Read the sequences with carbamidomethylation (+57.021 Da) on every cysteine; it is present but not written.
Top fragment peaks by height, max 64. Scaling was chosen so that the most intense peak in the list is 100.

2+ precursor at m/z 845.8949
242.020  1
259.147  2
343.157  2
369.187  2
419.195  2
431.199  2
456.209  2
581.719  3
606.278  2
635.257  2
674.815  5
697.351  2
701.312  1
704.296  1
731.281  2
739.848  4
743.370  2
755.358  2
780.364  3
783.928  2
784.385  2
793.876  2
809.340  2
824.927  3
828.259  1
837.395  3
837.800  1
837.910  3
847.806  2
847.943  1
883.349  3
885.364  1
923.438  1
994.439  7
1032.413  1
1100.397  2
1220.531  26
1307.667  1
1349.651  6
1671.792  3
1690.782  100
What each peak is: y4 = 606.278, y8 = 994.439, y10 = 1220.531, y11++ = 674.815, b3 = 343.157, b6 = 697.351, b7 = 784.385, y13-NH3++ = 780.364, p = 1690.782
Shortlist:
1) NVEKPESVSDHMYR [probable]
PTMs: none; Mass error: -1.7 ppm; Cleavages seen: 5 of 13; Protein match: 5'-deoxynucleotidase HDDC2 (Hddc2, Q3SXD3); Stretches of unproven order: N1-E3, P5-E6, V8-D10, H11-R14

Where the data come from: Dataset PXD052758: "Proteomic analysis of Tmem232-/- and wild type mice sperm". The biological source of the sample is Mus musculus. The sample: material: sperm from caudal epididymis; time: 8 weeks old; multiplexed genotypes: Tmem232 knockout and wild type. Protease for the digest: trypsin. Instrument for these spectra: timsTOF Pro. Fragments with a clear isotope pattern were recalculated as singly charged ions.